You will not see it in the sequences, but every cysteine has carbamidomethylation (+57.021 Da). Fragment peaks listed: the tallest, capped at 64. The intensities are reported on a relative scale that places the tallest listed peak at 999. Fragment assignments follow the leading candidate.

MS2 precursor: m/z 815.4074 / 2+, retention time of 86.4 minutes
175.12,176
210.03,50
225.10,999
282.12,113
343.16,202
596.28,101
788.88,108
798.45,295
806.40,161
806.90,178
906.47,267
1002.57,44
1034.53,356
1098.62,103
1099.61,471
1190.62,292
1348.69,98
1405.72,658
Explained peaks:
175.12 → y1 +R
906.47 → y8
1034.53 → y9 +Q
1190.62 → y11 +GV
1348.69 → y13 +SA
1405.72 → y14 +G
225.10 → b2 +SH
282.12 → b3 +G
596.28 → b7
806.40 → prec-18^2
806.90 → prec-18^2 M+1
Possible identities: {"SHGSAGVQGFQSAIQR": "90%"}
Calculated mass: 1628.8019 Da; Bonds covered: 6 of 15; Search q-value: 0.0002; Protein match: Phosphate acyltransferase (plsX, Q88LL8); Location: 299-314; Protein's organism: Pseudomonas putida; Order not fixed by the main ion series: S1-H2, S4-A5, G6-V7, G9-Q15

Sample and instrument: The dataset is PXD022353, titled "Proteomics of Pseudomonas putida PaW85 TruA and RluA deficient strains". Organism(s): Pseudomonas putida KT2440. Sample conditions: strain: PaW85 (KT2440 isogenic); material: whole cells; genotype: wild type; medium: M9 glucose + casamino acids; time: mid-log phase. The enzyme used for digestion was trypsin. Data acquired on LTQ Orbitrap XL.